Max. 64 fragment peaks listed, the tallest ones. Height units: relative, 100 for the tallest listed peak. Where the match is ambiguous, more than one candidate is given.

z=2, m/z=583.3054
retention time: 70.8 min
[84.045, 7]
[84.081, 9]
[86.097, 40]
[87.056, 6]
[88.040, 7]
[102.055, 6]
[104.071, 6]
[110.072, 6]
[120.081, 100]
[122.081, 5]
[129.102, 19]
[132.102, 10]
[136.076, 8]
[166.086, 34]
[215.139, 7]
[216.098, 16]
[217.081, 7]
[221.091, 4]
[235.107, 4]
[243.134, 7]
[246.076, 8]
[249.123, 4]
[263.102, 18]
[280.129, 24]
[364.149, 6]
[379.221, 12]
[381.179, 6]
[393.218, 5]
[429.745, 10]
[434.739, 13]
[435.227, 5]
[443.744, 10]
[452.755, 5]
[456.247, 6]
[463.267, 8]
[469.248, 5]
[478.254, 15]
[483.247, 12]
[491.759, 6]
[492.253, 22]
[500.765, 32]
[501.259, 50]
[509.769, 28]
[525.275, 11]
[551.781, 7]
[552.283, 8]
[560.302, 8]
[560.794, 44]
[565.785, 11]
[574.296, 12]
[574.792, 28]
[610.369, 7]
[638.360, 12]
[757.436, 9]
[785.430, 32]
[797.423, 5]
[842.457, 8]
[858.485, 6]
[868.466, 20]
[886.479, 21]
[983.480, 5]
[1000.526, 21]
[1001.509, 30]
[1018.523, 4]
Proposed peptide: (pyro)-QEKRIFTNF, probability 99%
Mods: cyclisation to pyroglutamate on the N-terminus | Formula: C54H80N14O15 | Calculated monoisotopic mass: 1164.5928 Da | Error: +3.0 ppm | Share of listed intensity explained: 60% | Cleavages seen: 7 of 8 | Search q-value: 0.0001 | Protein: Phosphatidylinositol transfer protein beta isoform (PITPNB, P48739) | Protein positions: 216-224 | Taxon: Homo sapiens | Precursor neutral mass: 1164.596 Da | Order not fixed by the main ion series: Q1-E2
Assigned peaks:
120.08 → imm F
86.10 → imm L/I
166.09 → y1
500.77 → b8^2
785.43 → b6
574.79 → parent-17^2
280.13 → y2
492.25 → b8-17^2
886.48 → b7
1000.53 → b8
868.47 → b7-18
263.10 → y2-17
216.10 → int TN
434.74 → b7-18^2
574.30 → parent-18^2
638.36 → b5
525.28 → b4
443.74 → b7^2
757.44 → a6
84.08 → imm K-17
463.27 → y7^2
610.37 → a5
84.05 → a1
381.18 → y3
364.15 → y3-17
858.49 → a7
102.06 → imm E
87.06 → imm N
491.76 → b8-18^2
393.22 → b6^2
797.42 → y6
435.23 → b7-17^2
249.12 → int FT

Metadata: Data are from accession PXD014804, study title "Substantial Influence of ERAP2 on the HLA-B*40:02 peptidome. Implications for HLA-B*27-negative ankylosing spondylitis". The sample originates from Homo sapiens. Experimental condition: strain: HMy2.C1R transfected with HLA-B*40:02; material: B lymphoblastoid cells; extract: HLA class I-bound peptides (W6/32 immunoaffinity, acid elution). No protease digestion was performed before the peptides were measured. Mass spectrometer Q Exactive, fragmentation HCD.